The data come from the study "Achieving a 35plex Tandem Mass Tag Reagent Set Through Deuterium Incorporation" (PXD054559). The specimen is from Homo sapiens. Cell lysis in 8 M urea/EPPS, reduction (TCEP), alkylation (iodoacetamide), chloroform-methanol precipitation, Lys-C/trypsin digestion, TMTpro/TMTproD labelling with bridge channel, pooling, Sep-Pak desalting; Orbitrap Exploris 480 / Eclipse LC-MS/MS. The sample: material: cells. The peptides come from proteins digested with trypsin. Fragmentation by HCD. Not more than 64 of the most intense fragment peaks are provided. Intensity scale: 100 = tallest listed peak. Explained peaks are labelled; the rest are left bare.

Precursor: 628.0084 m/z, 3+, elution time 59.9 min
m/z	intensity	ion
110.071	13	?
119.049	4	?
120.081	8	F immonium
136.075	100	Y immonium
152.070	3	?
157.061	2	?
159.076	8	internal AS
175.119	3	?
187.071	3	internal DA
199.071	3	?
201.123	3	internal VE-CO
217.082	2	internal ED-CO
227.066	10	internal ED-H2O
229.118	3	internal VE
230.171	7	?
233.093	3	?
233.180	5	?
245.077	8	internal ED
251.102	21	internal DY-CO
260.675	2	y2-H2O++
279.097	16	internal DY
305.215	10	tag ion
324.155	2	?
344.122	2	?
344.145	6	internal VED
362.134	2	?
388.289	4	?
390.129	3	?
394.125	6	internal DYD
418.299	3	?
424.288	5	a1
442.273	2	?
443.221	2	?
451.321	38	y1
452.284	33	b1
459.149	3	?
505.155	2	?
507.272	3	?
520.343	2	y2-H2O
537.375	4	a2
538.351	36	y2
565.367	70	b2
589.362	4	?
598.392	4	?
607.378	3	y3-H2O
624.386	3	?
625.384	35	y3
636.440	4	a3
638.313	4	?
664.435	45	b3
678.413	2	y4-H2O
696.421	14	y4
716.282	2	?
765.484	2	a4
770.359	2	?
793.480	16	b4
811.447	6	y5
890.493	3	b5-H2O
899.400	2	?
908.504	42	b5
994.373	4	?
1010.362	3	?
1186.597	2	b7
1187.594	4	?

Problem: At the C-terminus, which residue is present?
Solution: Lysine (K).

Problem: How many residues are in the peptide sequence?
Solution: 11 residues long.

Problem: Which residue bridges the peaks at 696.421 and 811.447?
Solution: For a gap of 115.026, the match is aspartate (D), with residue mass 115.027.

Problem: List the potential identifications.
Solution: [TMTpro]-FLVEDYDASSK[TMTpro]
Confidence in the match: high, 99%

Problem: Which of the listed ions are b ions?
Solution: b1, b2, b3, b4, b5 and b7.

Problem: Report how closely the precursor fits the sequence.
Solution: Against the calculated m/z of 628.0078, the error is +0.9 ppm.

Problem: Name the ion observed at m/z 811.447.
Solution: Assignment for m/z 811.447: y5, i.e. the last 5 residues (DASSK), charge 1+.